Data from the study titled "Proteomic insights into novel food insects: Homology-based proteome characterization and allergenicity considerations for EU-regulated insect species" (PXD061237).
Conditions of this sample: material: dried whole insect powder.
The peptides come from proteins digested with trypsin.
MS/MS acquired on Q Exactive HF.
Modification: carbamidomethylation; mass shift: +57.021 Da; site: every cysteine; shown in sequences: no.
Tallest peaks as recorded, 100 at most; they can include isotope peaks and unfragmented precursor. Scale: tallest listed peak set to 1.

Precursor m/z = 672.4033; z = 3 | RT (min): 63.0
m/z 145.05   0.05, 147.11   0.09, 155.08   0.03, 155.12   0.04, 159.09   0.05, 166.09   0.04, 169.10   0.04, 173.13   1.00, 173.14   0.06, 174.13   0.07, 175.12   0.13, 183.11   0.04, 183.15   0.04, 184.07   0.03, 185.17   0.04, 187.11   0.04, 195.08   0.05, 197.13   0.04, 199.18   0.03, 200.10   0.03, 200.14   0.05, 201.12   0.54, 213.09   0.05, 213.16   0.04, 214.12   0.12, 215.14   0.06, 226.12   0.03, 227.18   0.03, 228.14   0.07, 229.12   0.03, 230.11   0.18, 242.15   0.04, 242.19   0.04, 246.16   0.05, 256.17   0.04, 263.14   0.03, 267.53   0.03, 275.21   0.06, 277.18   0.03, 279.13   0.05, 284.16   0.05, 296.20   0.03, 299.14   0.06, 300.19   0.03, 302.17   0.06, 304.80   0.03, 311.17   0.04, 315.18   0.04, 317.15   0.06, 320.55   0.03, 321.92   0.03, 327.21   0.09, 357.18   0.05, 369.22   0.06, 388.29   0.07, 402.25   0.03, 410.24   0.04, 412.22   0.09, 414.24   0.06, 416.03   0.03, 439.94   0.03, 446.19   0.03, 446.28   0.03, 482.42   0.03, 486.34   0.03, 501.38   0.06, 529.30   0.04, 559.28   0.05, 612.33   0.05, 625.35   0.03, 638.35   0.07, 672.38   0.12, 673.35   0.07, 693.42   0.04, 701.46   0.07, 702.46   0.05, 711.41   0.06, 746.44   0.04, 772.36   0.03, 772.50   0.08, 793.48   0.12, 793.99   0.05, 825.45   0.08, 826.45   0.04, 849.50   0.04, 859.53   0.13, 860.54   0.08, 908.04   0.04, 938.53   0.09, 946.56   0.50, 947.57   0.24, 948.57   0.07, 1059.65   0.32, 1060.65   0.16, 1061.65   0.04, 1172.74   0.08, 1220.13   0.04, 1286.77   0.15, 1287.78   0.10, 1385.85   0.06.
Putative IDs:
* SLTQSLVNILSSAAEILKK	very high
Modifications: none | Calculated mass: 2014.1674 Da | Error: +10.2 ppm | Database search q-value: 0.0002 | Protein match: Apolipophorins (Q9U943) | Protein positions: 2589-2607 | Measured neutral mass: 2014.188 Da | Order not shown by the fragments: S1-L2, S5-L6, A14-E15
Peak identities:
  147.11 y1
  173.13 a2
  174.13 a2 isotope
  183.11 b2-H2O
  185.17 int. LV-CO
  197.13 int. LT-H2O
  199.18 int. IL-CO
  200.14 int. NI-CO
  201.12 b2
  213.16 int. LV
  214.12 int. VN
  215.14 int. LT
  227.18 int. IL
  228.14 int. NI
  230.11 int. TQ
  242.19 int. LK
  275.21 y2
  284.16 b3-H2O
  299.14 int. TQS-H2O
  300.19 int. SLV
  302.17 b3
  317.15 int. TQS
  327.21 int. LVN
  388.29 y3
  412.22 b4-H2O
  414.24 int. SLVN
  501.38 y4
  612.33 b6-H2O
  693.42 y13++
  701.46 y6
  711.41 b7-H2O
  772.50 y7
  793.48 y15++
  793.99 y15++ isotope
  825.45 b8-H2O
  826.45 b8-H2O isotope
  859.53 y8
  860.54 y8 isotope
  908.04 y17++
  938.53 b9-H2O
  946.56 y9
  947.57 y9 isotope
  948.57 y9 2nd isotope
  1059.65 y10
  1060.65 y10 isotope
  1061.65 y10 2nd isotope
  1172.74 y11
  1286.77 y12
  1287.78 y12 isotope
  1385.85 y13